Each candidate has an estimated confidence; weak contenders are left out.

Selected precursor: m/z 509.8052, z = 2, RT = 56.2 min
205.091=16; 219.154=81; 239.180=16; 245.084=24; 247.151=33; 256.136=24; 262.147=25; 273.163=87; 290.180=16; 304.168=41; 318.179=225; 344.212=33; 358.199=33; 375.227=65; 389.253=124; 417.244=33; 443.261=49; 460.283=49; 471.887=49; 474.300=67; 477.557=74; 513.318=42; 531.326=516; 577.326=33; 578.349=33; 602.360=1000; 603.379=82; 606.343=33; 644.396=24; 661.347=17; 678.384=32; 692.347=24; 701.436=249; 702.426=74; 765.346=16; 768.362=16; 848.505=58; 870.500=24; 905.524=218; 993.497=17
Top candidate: LGFVAGVISR, near certain, 99%
Modifications: none
Molecular formula: C47H79N13O12
Calculated monoisotopic mass: 1017.5971 Da
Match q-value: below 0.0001
Fragment matches: 262.147: y2; 318.179: b3; 389.253: a4; 417.244: b4; 474.300: y4; 513.318: y5-H2O; 531.326: y5; 602.360: y6; 701.436: y7; 848.505: y8; 905.524: y9

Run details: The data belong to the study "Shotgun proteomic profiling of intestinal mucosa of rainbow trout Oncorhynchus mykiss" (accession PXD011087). Species: Oncorhynchus mykiss. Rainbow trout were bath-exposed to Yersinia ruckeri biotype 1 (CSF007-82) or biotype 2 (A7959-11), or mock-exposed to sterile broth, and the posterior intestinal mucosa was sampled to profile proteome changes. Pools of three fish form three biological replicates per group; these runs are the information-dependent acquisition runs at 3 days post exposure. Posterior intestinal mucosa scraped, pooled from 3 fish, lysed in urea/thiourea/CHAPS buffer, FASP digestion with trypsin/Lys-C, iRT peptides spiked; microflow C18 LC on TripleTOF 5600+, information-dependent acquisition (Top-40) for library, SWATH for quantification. Experimental condition: material: posterior intestinal mucosa; treatment: Yersinia ruckeri biotype 2 (A7959-11) bath exposure; time: 3 days post exposure; extract: FASP tryptic digest. Enzymatic digestion was performed using trypsin. Instrument = TripleTOF 5600.